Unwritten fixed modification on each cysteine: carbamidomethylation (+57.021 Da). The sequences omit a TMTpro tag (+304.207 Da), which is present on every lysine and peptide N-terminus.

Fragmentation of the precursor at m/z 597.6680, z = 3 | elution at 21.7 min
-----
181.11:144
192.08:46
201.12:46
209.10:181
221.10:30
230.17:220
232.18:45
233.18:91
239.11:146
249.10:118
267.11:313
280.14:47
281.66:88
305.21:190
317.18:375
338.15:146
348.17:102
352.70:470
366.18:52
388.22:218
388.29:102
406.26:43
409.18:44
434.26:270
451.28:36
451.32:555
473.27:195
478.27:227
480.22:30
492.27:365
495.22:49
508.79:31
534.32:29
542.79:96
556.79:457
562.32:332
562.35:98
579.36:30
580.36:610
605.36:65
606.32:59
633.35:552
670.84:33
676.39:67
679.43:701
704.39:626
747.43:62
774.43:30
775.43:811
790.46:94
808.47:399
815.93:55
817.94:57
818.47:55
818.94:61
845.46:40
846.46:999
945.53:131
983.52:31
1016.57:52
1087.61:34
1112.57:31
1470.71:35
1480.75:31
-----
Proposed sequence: EQAAAAHEVEK (confidence 99%)
Formula: C65[13C]14H129N17[15N]4O25 | Mass error: +0.1 ppm | Explained intensity: 79% | Backbone bonds with an ion: 10 of 10 | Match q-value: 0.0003 | Species: Rattus norvegicus | Precursor neutral mass: 1789.982 Da | Residues whose order the peaks leave open: none
Ions assigned: AH-CO internal = 181.11, AH internal = 209.10, HE-CO internal = 239.11, HE-H2O internal = 249.10, HE internal = 267.11, AAH internal = 280.14, tag ion = 305.21, AHE internal = 338.15, HEV-H2O internal = 348.17, HEV internal = 366.18, a1 = 406.26, AAHE internal = 409.18, b1 = 434.26, y1 = 451.32, y5 2+ = 473.27, b7 2+ = 492.27, HEVE internal = 495.22, y6 2+ = 508.79, a2 = 534.32, b8 2+ = 556.79, b2 = 562.32, y2-H2O = 562.35, y2 = 580.36, a3 = 605.36, b9 2+ = 606.32, b3 = 633.35, b10 2+ = 670.84, a4 = 676.39, y3 = 679.43, b4 = 704.39, a5 = 747.43, b5 = 775.43, y4-H2O = 790.46, y4 = 808.47, a6 = 818.47, b6 = 846.46, y5 = 945.53, b7 = 983.52, y6 = 1016.57, y7 = 1087.61, b8 = 1112.57

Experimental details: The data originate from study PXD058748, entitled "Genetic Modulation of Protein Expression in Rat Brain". Sample species: Rattus norvegicus. The sample: material: whole brain. Protease used: trypsin. Fragmentation: HCD; instrument: Orbitrap Fusion.